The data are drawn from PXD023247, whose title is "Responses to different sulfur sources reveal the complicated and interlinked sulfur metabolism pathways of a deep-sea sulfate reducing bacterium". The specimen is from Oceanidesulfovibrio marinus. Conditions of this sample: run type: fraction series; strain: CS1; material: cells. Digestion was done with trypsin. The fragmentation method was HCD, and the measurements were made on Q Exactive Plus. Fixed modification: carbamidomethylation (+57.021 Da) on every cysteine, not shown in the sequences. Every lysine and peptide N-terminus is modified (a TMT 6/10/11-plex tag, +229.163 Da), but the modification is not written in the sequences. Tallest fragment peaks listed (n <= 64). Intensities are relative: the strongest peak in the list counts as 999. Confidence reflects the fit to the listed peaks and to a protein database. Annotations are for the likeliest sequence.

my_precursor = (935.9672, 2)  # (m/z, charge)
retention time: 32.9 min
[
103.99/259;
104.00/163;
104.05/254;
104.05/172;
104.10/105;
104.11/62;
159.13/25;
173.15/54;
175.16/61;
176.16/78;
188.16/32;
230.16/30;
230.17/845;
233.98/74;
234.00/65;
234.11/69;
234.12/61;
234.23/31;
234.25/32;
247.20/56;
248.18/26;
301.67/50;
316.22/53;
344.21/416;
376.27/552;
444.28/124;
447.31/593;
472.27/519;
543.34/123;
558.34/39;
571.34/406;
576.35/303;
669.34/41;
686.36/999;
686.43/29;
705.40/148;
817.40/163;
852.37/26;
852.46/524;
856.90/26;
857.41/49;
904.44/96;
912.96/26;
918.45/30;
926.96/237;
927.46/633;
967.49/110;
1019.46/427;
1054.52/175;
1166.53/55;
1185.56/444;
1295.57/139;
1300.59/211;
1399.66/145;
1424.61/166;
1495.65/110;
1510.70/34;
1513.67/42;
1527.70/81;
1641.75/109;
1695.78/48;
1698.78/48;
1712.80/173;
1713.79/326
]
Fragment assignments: 376.27 [y1 +K], 447.31 [y2 +A], 576.35 [y3 +E], 705.40 [y4 +E], 852.46 [y5 +F], 967.49 [y6 +D], 1054.52 [y7 +S], 1185.56 [y8 +M], 1300.59 [y9 +D], 1399.66 [y10 +V], 1527.70 [y11 +Q], 344.21 [b1 +N], 472.27 [b2 +Q], 571.34 [b3 +V], 686.36 [b4 +D], 817.40 [b5 +M], 904.44 [b6 +S], 1019.46 [b7 +D], 1166.53 [b8 +F], 1295.57 [b9 +E], 1424.61 [b10 +E], 1495.65 [b11 +A], 558.34 [y3-18], 1510.70 [y11-17], 669.34 [b4-17], 316.22 [a1], 444.28 [a2], 543.34 [a3], 926.96 [parent-18(2+)], 927.46 [parent-17(2+)], 104.05 [imm M], 230.17 [tag ion]
Plausible peptides:
#1 NQVDMSDFEEAK (confidence 99%)
Modified residues: only the fixed ones
Theoretical neutral mass: 1869.9184 Da
Cleavages seen: 11 of 11
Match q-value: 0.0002
Protein's organism: Oceanidesulfovibrio marinus
Order not shown by the fragments: none